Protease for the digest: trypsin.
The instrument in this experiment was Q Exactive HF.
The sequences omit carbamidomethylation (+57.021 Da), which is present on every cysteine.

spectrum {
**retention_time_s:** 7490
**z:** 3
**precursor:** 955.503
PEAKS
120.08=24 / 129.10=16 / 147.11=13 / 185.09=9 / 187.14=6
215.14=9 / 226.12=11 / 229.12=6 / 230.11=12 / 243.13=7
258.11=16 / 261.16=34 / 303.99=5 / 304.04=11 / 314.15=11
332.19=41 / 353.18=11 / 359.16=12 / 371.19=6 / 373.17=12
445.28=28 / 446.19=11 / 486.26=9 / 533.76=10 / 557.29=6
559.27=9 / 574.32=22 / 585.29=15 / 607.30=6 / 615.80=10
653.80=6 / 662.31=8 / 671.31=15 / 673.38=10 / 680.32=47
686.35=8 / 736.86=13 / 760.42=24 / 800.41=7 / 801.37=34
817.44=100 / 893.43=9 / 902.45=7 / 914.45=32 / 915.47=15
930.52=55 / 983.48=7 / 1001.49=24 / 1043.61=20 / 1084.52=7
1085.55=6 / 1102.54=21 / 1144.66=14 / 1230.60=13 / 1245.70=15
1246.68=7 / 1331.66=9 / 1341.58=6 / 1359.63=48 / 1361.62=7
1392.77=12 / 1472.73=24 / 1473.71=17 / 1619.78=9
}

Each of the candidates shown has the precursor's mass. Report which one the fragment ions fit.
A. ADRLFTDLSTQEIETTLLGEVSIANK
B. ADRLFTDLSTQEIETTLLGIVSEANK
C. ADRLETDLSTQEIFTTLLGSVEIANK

ADRLETDLSTQEIFTTLLGSVEIANK, option C. Compare the matched b and y ions: 11 for A, 10 for B and 26 for C.

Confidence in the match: confident
Fragment assignments: 147.11 y1, 261.16 y2, 332.19 y3, 445.28 y4, 574.32 y5, 673.38 y6, 760.42 y7, 817.44 y8, 930.52 y9, 1043.61 y10, 1144.66 y11, 1245.70 y12, 1392.77 y13, 585.29 b5, 686.35 b6, 801.37 b7, 914.45 b8, 1001.49 b9, 1102.54 b10, 1230.60 b11, 615.80 b11++, 1359.63 b12, 680.32 b12++, 1472.73 b13, 736.86 b13++, 1619.78 b14, 129.10 y1-H2O, 557.29 y5-NH3, 800.41 y8-NH3, 983.48 b9-H2O, 1084.52 b10-H2O, 671.31 b12-H2O++, 902.45 b16-H2O++, 187.14 int TL-CO, 215.14 int TL, 229.12 int DL, 230.11 int TQ, 243.13 int LE, 258.11 int QE, 353.18 int QEI-H2O, 359.16 int TQE, 371.19 int QEI, 373.17 int GSVE, 446.19 int STQE, 120.08 Imm-F